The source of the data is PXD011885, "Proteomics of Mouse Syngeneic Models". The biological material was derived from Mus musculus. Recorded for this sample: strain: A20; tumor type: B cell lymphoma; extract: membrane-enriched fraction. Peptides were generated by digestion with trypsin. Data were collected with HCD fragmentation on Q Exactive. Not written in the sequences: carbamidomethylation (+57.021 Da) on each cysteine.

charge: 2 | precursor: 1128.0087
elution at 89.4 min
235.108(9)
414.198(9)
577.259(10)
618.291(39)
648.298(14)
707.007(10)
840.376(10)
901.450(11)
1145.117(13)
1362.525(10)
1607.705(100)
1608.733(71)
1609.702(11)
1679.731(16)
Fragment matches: y(5) = 618.291 | y(15) = 1607.705 | b(6) = 577.259 | b(7) = 648.298 | int(YA) = 235.108
Top candidate: GGDYALAPGSQSSDMSLPDCKV
Assignment confidence: 0.60
Alternative assignments: none in contention
Neutral mass: 2254.003 Da